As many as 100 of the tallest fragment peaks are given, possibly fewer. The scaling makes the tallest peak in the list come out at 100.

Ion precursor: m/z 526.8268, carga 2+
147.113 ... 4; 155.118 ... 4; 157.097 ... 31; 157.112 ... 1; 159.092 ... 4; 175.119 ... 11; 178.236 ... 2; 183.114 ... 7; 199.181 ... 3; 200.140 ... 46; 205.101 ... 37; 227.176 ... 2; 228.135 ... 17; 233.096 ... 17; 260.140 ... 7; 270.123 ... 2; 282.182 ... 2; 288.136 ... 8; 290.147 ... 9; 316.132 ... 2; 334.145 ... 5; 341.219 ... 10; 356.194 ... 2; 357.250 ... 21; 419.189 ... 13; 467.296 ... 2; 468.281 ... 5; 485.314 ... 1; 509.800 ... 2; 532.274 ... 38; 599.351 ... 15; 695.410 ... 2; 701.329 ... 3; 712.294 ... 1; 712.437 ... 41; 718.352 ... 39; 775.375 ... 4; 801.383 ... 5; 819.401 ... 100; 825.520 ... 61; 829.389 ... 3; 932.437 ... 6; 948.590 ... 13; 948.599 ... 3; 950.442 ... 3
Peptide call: NLLLNQPIK (confidence 99%)
Mods: none
Precursor mass error: +0.1 ppm
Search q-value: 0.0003
Protein: Coenzyme Q-binding protein COQ10 homolog B, mitochondrial (LOC113505808, A0A7E5WUD1)
Order not shown by the fragments: N1-L2, P7-I8
Ions assigned: y7 at 825.520, a2 at 200.140, y6 at 712.437, y3 at 357.250, b2 at 228.135, y5 at 599.351, b3 at 341.219, y4-NH3 at 468.281, y1 at 147.113, y6-NH3 at 695.410, int. LNQ at 356.194, y4-H2O at 467.296, y4 at 485.314

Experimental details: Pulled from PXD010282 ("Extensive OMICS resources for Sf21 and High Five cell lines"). Species in the dataset: Spodoptera frugiperda and Trichoplusia ni. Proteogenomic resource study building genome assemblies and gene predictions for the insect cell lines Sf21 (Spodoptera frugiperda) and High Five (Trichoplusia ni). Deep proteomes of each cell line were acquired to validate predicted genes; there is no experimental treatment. Sample details: strain: High Five; material: cells; extract: tryptic peptides, high pH reversed-phase prefractionated; method: MaxQuant Andromeda peak list, HCD FTMS. Digest: trypsin. These are deconvoluted peaks, so an ion of higher charge, the precursor included, can appear at its 1+ m/z.